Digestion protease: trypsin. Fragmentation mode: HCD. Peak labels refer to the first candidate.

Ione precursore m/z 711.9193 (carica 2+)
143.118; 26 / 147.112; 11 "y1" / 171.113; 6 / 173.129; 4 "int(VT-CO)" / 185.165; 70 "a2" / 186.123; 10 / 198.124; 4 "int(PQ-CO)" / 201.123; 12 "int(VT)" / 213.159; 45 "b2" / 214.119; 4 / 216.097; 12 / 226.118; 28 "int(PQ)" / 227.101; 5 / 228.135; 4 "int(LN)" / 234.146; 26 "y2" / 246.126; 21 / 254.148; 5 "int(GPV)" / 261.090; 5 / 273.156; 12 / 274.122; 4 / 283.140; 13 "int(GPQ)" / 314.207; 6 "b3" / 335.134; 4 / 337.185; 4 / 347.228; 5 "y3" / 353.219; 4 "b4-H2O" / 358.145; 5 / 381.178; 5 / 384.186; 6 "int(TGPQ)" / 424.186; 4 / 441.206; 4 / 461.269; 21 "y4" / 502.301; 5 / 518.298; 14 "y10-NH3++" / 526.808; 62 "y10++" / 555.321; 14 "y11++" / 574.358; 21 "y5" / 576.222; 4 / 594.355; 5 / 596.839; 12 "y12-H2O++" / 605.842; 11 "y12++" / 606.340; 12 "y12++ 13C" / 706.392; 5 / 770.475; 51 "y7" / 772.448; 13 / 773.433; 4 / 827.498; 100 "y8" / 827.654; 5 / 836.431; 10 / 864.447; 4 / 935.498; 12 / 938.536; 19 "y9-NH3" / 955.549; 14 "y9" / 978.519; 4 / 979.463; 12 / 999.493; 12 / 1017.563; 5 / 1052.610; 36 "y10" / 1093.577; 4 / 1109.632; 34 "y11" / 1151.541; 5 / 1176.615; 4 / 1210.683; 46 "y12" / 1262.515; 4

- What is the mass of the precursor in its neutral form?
  With 1.00728 as the proton mass, (m/z − 1.00728) × 2 = 1421.824 Da.

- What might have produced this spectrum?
  #1 IVTGPQGPVLNLSK (prob. 99%)

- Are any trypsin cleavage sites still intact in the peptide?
  Zero missed sites.

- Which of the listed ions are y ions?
  y1, y2, y3, y4, y5, y7, y8, y9, y10, y11 and y12.

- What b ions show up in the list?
  b2 and b3.

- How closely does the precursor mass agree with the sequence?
  The theoretical m/z is 711.9194, which gives an error of -0.1 ppm.